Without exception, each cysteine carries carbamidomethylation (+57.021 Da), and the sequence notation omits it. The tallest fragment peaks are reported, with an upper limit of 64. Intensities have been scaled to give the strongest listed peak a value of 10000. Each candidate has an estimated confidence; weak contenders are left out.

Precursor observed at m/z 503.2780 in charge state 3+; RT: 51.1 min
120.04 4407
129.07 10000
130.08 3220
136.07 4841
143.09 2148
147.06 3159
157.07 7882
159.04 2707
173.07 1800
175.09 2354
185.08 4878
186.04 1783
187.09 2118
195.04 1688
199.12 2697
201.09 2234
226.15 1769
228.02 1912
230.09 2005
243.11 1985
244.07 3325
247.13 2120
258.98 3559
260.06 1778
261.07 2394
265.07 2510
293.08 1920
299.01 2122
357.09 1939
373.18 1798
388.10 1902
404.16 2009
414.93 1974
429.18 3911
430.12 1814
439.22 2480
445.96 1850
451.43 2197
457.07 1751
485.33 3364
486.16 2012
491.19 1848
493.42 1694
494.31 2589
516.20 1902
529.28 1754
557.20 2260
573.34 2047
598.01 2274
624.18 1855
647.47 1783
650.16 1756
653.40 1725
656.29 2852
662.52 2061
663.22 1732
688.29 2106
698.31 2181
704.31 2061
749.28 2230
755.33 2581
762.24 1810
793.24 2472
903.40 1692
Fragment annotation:
147.06 y1 +K
261.07 y2 +N
429.18 y4 +PA
557.20 y5 +K
656.29 y6 +V
755.33 y7 +V
516.20 y9++ +EF
598.01 y10++ +Y
662.52 y11++ +E
185.08 b2 +AL
624.18 b11++
129.07 y1-H2O
243.11 y2-H2O
244.07 y2-NH3
157.07 a2
120.04 imm(F)
136.07 imm(Y)
Hits:
#1 ALEYEFVVKPANK, 0.99
Modified residues: none; Calculated mass: 1506.8082 Da; Bonds covered: 9 of 12; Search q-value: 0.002; Measured neutral mass: 1506.812 Da; Residues whose order the peaks leave open: A1-L2, E5-F6, P10-A11

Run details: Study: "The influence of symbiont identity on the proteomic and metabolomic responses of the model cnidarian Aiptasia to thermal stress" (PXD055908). Taxon: Exaiptasia diaphana. The protein sample was treated with trypsin for digestion. How were the spectra acquired? On Orbitrap Fusion Lumos, using HCD. Fragments were measured at unit resolution, so match them within 0.5 m/z.